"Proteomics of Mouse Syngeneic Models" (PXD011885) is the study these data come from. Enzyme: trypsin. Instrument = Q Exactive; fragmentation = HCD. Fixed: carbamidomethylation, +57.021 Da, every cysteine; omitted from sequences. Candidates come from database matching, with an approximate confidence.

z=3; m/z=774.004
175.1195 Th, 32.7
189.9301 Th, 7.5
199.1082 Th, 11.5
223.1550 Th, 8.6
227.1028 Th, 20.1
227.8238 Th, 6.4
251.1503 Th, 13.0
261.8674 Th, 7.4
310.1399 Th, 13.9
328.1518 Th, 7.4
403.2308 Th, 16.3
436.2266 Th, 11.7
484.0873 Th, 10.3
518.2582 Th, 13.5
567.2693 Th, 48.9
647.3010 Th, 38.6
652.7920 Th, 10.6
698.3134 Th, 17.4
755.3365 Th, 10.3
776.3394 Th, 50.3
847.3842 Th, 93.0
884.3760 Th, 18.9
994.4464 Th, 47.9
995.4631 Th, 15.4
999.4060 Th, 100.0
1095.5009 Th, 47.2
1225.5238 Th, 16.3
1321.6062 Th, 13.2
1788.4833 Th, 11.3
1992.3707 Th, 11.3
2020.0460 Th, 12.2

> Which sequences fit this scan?
HLANMMGEDPETFAEEDIDR [99%]

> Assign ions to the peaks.
m/z 999.41: b9
m/z 847.38: y7
m/z 776.34: y6
m/z 567.27: b5
m/z 994.45: y8
m/z 1095.50: y9
m/z 647.30: y5
m/z 175.12: y1
m/z 227.10: internal-PE
m/z 884.38: b8
m/z 698.31: b6
m/z 403.23: y3
m/z 310.14: internal-PET-H2O
m/z 518.26: y4
m/z 1321.61: y11
m/z 251.15: b2
m/z 436.23: b4
m/z 199.11: internal-PE-CO
m/z 652.79: y11-NH3++
m/z 755.34: b7
m/z 223.16: a2
m/z 328.15: internal-PET

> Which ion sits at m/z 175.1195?
Assignment for m/z 175.1195: y1, i.e. the last residue (R), charge 1+.

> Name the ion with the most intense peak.
The annotation at m/z 999.4060 is b9, which stands for the first 9 residues (HLANMMGED), charge 1+.

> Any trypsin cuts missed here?
No.